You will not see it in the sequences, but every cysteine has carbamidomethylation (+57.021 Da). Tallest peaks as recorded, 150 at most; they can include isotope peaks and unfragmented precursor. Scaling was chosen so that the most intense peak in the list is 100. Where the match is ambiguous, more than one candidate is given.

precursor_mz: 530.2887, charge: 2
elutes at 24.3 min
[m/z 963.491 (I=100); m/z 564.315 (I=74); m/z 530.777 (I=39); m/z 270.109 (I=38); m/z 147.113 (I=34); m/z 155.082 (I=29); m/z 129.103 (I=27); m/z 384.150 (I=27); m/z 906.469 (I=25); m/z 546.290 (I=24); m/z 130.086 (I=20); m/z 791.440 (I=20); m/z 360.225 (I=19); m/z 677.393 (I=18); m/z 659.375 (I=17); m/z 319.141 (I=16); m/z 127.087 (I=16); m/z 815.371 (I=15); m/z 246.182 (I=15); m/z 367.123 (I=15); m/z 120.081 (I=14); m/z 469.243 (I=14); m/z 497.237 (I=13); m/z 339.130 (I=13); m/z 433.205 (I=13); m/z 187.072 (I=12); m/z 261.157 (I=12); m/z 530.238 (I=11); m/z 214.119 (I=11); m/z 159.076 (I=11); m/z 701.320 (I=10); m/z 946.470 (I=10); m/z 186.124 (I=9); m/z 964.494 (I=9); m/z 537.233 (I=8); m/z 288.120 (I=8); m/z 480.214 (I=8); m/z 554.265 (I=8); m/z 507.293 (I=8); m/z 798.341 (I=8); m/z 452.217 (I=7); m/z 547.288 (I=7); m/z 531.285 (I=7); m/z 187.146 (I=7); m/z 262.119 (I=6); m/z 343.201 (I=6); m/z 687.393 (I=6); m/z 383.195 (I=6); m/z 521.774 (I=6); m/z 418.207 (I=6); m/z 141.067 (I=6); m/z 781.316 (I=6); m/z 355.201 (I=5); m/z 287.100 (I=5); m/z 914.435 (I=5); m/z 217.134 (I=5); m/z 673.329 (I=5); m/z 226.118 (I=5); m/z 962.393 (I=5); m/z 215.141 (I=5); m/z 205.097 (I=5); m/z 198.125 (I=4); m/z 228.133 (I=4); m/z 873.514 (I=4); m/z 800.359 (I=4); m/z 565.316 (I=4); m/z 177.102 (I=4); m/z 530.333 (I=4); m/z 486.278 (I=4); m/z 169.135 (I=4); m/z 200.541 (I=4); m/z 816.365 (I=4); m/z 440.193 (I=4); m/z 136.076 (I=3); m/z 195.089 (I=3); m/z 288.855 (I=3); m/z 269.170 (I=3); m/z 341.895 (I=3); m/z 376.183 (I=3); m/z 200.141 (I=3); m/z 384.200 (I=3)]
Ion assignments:
129.103 → y1-H2O
130.086 → y1-NH3
147.113 → y1
159.076 → a2
187.072 → b2
261.157 → y2
270.109 → b3-H2O
287.100 → internal-GDN
288.120 → b3
376.183 → y3
383.195 → b4-H2O
384.200 → b4-H2O M+1
433.205 → y4
521.774 → parent-NH3++
546.290 → y5
659.375 → y6
873.514 → y8
Peptide: GETLILGDNK
Est. probability: 99%
PTMs: none
Formula: C45H78N12O17
Calculated mass: 1058.5608 Da
Share of listed intensity explained: 25%
Bond coverage: 8 of 9
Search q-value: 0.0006
Measured neutral mass: 1058.563 Da
Residues the ladder does not order: G1-E2

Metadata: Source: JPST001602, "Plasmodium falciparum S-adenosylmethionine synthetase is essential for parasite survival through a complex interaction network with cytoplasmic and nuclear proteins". Sample details: organism: Plasmodium falciparum; strain: NF54; extract: streptavidin pull-down of biotinylated proteins; method: nanoLC-MS/MS Orbitrap Exploris 480 DDA positive mode. Digestion enzyme: trypsin. MS2 fragmentation method: HCD.